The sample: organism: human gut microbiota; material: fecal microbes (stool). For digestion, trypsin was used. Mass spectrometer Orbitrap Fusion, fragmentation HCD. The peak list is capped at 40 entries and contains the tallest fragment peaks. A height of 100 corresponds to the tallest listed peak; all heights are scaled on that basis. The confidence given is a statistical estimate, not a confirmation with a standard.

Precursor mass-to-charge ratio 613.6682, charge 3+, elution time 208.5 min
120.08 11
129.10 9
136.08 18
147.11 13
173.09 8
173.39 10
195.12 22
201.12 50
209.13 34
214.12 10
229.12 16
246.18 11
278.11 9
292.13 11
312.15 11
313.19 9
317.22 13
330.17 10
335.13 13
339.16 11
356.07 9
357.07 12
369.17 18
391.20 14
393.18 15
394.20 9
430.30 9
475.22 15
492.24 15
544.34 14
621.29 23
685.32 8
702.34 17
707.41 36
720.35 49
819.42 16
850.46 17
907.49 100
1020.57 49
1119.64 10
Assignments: y1 +K = 147.11, y2 +V = 246.18, y3 +A = 317.22, y4 +L = 430.30, y5 +N = 544.34, y6 +Y = 707.41, y7 +E(me) = 850.46, y8 +G = 907.49, y9 +L = 1020.57, y10 +V = 1119.64, b2 +DL = 229.12, b3 +T = 330.17, b5 +YQ = 621.29, b6 +V = 720.35, b7 +V = 819.42, y1-H2O = 129.10, b3-H2O = 312.15, b4-H2O = 475.22, b6-H2O = 702.34, a2 = 201.12, YN internal = 278.11, YQ internal = 292.13, YQV internal = 391.20, TYQ internal = 393.18, TYQV internal = 492.24, imm(Y) = 136.08
Sequences that fit:
1. DLTYQVVLGE(me)YNLAVK - very likely
Mods: methylation on E10; Matched intensity: 75%; Backbone bonds with an ion: 13 of 15; Precursor neutral mass: 1837.983 Da; Stretches of unproven order: D1-L2, Y4-Q5